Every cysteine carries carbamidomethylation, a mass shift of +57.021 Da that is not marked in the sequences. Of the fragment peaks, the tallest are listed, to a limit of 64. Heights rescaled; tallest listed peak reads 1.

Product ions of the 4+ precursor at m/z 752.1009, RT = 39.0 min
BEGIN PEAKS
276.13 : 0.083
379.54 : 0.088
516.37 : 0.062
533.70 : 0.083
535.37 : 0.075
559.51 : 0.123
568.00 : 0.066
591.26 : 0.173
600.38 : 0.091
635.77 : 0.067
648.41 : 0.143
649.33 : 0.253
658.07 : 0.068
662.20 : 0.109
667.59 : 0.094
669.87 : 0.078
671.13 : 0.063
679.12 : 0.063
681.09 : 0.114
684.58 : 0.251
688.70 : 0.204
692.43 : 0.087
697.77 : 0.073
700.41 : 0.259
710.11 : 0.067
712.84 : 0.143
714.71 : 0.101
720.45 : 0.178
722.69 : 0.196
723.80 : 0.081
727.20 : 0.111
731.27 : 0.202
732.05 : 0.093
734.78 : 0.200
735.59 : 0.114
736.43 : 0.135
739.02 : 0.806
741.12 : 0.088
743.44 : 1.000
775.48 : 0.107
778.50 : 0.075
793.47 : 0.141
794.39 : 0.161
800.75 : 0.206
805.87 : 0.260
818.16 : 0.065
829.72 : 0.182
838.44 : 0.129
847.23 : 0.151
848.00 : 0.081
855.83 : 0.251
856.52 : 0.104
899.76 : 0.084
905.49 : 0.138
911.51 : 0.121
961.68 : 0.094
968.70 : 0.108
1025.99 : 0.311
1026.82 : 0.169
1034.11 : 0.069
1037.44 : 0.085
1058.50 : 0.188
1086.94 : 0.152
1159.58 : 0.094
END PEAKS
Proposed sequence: SQEMVHLVNKEPSETPDQYTTADETR (prob. 90%)
Modifications: none | Molecular formula: C125H197N35O49S | Mass error: +0.8 ppm | Matched intensity: 11% | Backbone bonds with an ion: 7 of 25 | Protein: CD44 antigen (CD44, Q28284) | Residues: 320-345 | Order not shown by the fragments: S1-E11, P12-P16, Q18-Y19, A22-E24, T25-R26
Ion assignments: 276.13 y2, 591.26 y5, 600.38 y10(2+), 648.41 b11(2+), 692.43 y6, 793.47 y7, 855.83 y15(2+) or b15(2+), 961.68 b17(2+)

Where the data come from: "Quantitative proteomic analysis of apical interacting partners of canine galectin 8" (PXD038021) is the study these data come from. Sample: Canis lupus familiaris. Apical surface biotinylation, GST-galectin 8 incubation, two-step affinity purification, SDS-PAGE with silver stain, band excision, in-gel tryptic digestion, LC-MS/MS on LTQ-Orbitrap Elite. The sample: treatment: GST-galectin 8 pull-down; extract: apical biotinylation and two-step affinity purification. Protease: trypsin. Data were collected with CID fragmentation on LTQ Orbitrap Elite. Expect fragment mass errors of up to 0.5 m/z.